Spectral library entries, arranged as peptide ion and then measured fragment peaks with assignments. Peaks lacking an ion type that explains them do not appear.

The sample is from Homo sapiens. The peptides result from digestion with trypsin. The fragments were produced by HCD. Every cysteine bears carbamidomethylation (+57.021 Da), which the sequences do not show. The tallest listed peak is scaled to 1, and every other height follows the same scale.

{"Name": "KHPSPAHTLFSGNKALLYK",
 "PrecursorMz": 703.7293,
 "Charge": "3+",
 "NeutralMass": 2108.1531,
 "x": [922.5108, 110.0722, 661.3637, 830.9734, 266.1623, 830.4690, 129.1031, 913.5075, 661.0295, 1140.6521, 310.1776, 873.9869, 239.1153, 993.5811, 147.1139, 235.1209, 821.9597, 1253.7393, 249.1371, 746.4194, 353.1862, 821.4601, 130.0872, 737.4161, 136.0769],
 "intensity": [1.00, 0.36, 0.32, 0.30, 0.25, 0.23, 0.21, 0.19, 0.19, 0.14, 0.11, 0.10, 0.09, 0.09, 0.09, 0.04, 0.04, 0.04, 0.04, 0.04, 0.03, 0.03, 0.03, 0.03, 0.03],
 "ion": ["y17++", "imm. H", "y18+++ isotope", "y15++ isotope", "b2", "y15++", "y1-H2O", "y17-H2O++", "y18+++", "y10", "y2", "y16++", "internal HT", "y9", "y1", "internal HP", "y15-NH3++", "y11", "b2-NH3", "y13++", "internal PSPA", "y15-H2O++", "y1-NH3", "y13-H2O++", "imm. Y"]}
Reliability: 0.99

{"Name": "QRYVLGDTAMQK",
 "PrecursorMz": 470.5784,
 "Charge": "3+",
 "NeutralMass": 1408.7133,
 "x": [547.3013, 750.3474, 519.3063, 578.2993, 448.2315, 477.2515, 406.2130, 693.3259, 530.2744, 732.3363, 275.1723, 258.1454, 660.3840, 832.4327, 863.4319, 285.1679, 717.4058, 147.1134, 257.1627, 136.0762, 129.1031, 268.1407, 260.1082, 632.3885, 431.2058, 643.3575, 407.7176, 420.2379, 366.6725, 130.0872, 274.1538, 224.6198, 458.2385, 345.1414, 286.1428, 173.0933, 464.5804, 274.1055, 529.2921, 173.0569, 256.0936],
 "intensity": [1.00, 0.63, 0.27, 0.24, 0.24, 0.22, 0.18, 0.17, 0.13, 0.13, 0.13, 0.12, 0.12, 0.10, 0.09, 0.09, 0.09, 0.07, 0.07, 0.07, 0.07, 0.07, 0.06, 0.06, 0.05, 0.05, 0.05, 0.05, 0.05, 0.05, 0.04, 0.04, 0.04, 0.04, 0.03, 0.02, 0.02, 0.02, 0.02, 0.02, 0.02],
 "ion": ["b4", "y7", "a4", "y5", "b3", "y4", "y3", "y6", "b4-NH3", "y7-H2O", "y2", "y2-NH3", "b5", "b7", "y8", "b2", "b6", "y1", "y2-H2O", "imm. Y", "y1-H2O", "b2-NH3", "internal MQ", "a5", "b3-NH3", "b5-NH3", "b7-H2O++", "a3", "y7-H2O++", "y1-NH3", "b4++", "b3++", "b8-H2O++", "internal GDTA", "internal LGD", "internal TA", "precursor-H2O+++", "internal GDT", "b4-H2O", "internal GD", "internal GDT-H2O"]}
Reliability: 0.99

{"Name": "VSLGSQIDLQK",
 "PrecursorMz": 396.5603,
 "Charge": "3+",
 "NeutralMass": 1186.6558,
 "x": [503.2844, 258.1452, 201.1243, 173.1292, 616.3686, 388.2576, 129.1029, 275.1722, 257.1617, 147.1134, 229.1190, 187.1085, 159.1132, 888.4800, 426.2354, 130.0869, 242.1507, 554.2947, 357.2153, 282.1821, 727.4004, 572.3061, 357.1769, 486.2603, 171.1136, 216.0986, 273.1209, 485.2760],
 "intensity": [1.00, 0.47, 0.43, 0.40, 0.37, 0.32, 0.26, 0.25, 0.20, 0.18, 0.17, 0.17, 0.15, 0.13, 0.13, 0.12, 0.12, 0.11, 0.11, 0.11, 0.11, 0.08, 0.07, 0.07, 0.06, 0.06, 0.05, 0.04],
 "ion": ["y4", "y2-NH3", "internal SL", "internal SL-CO", "y5", "y3", "y1-H2O", "y2", "y2-H2O", "y1", "internal ID", "b2", "a2", "y8", "b5-H2O", "y1-NH3", "internal QI", "b6-H2O", "b4", "b3-H2O", "y6-NH3", "b6", "internal QID", "y4-NH3", "internal LG", "internal SQ", "internal GSQ", "y4-H2O"]}
Reliability: 0.99